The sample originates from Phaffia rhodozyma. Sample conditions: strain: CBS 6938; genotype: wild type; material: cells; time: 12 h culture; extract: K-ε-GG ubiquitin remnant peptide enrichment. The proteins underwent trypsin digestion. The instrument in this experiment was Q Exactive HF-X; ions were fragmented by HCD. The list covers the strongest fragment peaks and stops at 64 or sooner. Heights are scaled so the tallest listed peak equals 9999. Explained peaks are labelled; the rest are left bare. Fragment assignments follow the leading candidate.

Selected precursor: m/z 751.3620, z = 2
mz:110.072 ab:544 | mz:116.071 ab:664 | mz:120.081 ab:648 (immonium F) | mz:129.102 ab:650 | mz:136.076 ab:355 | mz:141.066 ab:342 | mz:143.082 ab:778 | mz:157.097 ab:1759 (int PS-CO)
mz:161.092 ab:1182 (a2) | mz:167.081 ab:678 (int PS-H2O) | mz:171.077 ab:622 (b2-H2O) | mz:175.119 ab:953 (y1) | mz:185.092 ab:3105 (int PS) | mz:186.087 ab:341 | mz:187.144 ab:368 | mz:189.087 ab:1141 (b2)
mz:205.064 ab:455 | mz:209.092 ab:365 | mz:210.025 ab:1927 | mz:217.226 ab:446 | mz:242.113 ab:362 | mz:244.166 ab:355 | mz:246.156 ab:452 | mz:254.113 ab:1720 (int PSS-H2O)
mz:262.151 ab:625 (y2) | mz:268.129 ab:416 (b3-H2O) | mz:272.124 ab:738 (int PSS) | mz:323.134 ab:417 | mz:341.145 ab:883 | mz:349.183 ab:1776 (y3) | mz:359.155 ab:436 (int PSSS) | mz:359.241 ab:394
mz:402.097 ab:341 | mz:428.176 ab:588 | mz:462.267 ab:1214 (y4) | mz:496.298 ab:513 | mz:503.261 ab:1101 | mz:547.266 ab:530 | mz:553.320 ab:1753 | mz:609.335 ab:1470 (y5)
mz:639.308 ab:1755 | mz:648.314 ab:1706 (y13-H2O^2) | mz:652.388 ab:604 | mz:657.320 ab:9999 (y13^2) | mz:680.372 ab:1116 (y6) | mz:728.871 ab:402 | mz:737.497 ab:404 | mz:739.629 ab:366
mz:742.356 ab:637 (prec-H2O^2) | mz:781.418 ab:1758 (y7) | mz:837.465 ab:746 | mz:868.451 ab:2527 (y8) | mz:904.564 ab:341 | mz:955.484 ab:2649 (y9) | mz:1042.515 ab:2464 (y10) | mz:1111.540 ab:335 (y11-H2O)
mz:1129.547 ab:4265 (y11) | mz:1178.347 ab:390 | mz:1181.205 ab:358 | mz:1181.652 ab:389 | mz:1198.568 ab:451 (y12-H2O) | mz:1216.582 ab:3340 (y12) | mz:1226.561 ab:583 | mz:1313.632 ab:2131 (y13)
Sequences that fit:
#1 STPSSSSSTAFLSSR	near certain, 99%
Mods: none
Formula: C61H100N18O26
Monoisotopic mass: 1500.7056 Da
Precursor mass error: +2.5 ppm
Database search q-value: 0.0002
Protein: Disrupter of silencing SAS10 (A0A0F7SM45)
Protein positions: 517-531
Organism: Phaffia rhodozyma
Precursor neutral mass: 1500.709 Da